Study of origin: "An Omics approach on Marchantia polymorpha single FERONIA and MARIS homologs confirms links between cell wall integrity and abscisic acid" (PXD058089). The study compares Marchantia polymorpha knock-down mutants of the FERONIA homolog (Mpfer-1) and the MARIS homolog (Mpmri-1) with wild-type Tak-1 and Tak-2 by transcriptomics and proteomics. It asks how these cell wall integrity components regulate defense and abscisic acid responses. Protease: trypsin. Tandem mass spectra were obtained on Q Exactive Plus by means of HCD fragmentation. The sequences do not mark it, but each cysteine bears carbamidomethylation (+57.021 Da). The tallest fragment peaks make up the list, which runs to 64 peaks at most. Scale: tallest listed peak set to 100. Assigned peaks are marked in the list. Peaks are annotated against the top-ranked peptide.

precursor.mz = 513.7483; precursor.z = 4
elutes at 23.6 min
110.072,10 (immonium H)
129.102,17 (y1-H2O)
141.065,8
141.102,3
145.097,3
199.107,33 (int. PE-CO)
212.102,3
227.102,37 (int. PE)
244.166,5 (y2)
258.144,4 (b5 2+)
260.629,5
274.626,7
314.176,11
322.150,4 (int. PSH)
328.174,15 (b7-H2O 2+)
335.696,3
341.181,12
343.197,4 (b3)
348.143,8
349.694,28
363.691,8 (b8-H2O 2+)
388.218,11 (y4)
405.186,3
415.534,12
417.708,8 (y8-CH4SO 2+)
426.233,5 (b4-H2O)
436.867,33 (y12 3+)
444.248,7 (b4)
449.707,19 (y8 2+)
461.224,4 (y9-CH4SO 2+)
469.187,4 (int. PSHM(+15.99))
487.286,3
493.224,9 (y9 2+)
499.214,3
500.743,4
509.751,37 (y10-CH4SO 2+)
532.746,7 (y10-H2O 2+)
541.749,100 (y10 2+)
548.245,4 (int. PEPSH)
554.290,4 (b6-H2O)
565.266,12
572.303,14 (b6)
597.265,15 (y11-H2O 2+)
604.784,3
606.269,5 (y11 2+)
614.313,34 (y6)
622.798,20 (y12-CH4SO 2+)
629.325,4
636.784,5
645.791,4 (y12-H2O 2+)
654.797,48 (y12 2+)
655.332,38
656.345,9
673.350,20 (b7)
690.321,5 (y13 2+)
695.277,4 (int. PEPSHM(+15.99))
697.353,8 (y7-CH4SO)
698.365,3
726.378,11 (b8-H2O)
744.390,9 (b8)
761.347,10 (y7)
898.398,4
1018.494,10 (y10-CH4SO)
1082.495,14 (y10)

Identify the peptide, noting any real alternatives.
KVDTAGTAPEPSHM(+15.99)PESGPK (99%)

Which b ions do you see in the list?
b3, b4, b5, b6, b7 and b8.

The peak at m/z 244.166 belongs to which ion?
The ion y2 accounts for m/z 244.166: the last 2 residues (PK), charge 1+.

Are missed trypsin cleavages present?
1 left uncut: after K1.

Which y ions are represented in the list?
y2, y4, y6, y7, y8, y9, y10, y11, y12 and y13.